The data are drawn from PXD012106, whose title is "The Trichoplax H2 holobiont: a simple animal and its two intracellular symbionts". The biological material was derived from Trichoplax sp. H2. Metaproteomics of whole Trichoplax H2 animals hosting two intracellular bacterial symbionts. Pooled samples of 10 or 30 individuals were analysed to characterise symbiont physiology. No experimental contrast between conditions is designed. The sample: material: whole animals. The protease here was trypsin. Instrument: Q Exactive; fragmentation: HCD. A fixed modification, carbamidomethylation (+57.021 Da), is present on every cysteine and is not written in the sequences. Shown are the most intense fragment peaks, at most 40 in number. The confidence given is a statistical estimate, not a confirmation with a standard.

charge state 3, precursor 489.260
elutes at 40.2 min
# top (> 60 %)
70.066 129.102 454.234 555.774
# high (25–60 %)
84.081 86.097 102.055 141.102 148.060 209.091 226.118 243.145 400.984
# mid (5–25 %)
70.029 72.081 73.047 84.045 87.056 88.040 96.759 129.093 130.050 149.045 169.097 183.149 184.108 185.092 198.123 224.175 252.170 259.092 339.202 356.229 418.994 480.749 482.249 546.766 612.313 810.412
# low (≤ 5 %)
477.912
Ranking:
1. KNLPEYQVAFEK | 60%
2. something else | 40%
Neutral mass: 1464.758 Da
Assigned peaks:
70.066	Imm-P
72.081	Imm-V
84.045	Imm-E-H2O
84.081	Imm-K-NH3
86.097	Imm-L/I
87.056	Imm-N
102.055	Imm-E
129.102	y1-H2O
226.118	b2-NH3
243.145	b2
339.202	b3-NH3
356.229	b3
546.766	y9-H2O²⁺
555.774	y9²⁺
612.313	y10²⁺